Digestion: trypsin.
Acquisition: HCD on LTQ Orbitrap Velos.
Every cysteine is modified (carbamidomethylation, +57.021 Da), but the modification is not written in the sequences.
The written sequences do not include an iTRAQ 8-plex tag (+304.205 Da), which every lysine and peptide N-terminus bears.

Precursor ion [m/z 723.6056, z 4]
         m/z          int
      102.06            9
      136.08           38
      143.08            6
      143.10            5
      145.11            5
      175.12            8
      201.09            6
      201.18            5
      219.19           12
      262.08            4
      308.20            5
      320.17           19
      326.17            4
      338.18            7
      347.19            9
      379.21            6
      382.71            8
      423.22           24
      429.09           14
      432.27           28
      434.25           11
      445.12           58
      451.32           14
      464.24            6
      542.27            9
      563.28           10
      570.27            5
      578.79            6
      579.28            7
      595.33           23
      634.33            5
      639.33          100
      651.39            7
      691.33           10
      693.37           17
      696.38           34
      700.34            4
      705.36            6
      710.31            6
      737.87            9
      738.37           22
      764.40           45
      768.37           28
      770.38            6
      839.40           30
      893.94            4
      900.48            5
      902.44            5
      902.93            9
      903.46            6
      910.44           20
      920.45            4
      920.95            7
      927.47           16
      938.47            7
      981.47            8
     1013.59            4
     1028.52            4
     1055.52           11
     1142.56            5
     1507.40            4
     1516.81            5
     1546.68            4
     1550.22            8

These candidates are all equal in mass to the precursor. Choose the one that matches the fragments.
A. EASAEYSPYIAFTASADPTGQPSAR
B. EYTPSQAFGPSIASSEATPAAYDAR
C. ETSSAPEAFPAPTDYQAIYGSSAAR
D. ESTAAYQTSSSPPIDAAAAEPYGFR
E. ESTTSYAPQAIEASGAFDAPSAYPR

D. Matched b and y ion counts: 3 for A, 2 for B, 2 for C, 15 for D and 2 for E.

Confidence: almost certain, 99%
Identified fragments: 175.12 [y1 +R], 379.21 [y3 +GF], 542.27 [y4 +Y], 639.33 [y5 +P], 320.17 [y5²⁺], 768.37 [y6 +E], 839.40 [y7 +A], 910.44 [y8 +A], 981.47 [y9 +A], 737.87 [y14²⁺], 434.25 [b1 +E], 693.37 [b4 +STA], 764.40 [b5 +A], 927.47 [b6 +Y], 1055.52 [b7 +Q], 143.08 [internal-AA], 201.09 [internal-AE], 308.20 [internal-PPI], 326.17 [internal-PID], 423.22 [internal-PPID], 102.06 [Imm-E], 136.08 [Imm-Y]